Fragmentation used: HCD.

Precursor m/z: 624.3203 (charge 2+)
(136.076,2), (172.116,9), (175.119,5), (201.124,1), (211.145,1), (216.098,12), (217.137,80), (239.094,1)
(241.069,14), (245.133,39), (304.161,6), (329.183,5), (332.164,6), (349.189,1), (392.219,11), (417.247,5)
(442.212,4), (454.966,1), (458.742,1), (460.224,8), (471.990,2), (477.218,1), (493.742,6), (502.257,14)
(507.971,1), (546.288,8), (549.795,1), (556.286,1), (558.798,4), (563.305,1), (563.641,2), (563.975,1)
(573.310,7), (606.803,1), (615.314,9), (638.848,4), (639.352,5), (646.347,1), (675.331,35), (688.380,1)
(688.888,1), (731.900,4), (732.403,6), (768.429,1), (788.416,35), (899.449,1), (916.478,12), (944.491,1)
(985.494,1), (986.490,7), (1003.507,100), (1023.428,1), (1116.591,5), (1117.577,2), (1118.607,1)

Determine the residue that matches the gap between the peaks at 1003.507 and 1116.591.
The gap comes to 113.084. The residue that fits is leucine or isoleucine (L/I), residue mass 113.084.

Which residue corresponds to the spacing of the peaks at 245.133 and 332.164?
The separation is 87.031, consistent with serine (S) at residue mass 87.032.

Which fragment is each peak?
175.119 [y1]; 201.124 [internal IS]; 216.098 [internal SQ]; 217.137 [a2]; 245.133 [b2]; 304.161 [y2]; 329.183 [internal ISQ]; 332.164 [b3]; 417.247 [y3]; 442.212 [b4-H2O]; 458.742 [y7²⁺]; 460.224 [b4]; 493.742 [y8-NH3²⁺]; 502.257 [y8²⁺]; 546.288 [y4]; 549.795 [y9-H2O²⁺]; 556.286 [b5-NH3]; 558.798 [y9²⁺]; 573.310 [b5]; 615.314 [parent-H2O²⁺]; 675.331 [y5]; 788.416 [y6]; 899.449 [y7-NH3]; 916.478 [y7]; 985.494 [y8-H2O]; 986.490 [y8-NH3]; 1003.507 [y8]; 1116.591 [y9]

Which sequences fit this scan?
* MISQIEEIER 0.99

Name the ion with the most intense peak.
m/z: 1003.507 | Ion: y8 | Description: the last 8 residues (SQIEEIER), charge 1+

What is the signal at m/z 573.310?
Ion b5 is the peak at m/z 573.310: the first 5 residues (MISQI), charge 1+.

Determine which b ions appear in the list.
b2, b3, b4 and b5.

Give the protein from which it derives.
RAD50-interacting protein 1 (RINT1, Q6NUQ1), residues 148 to 157.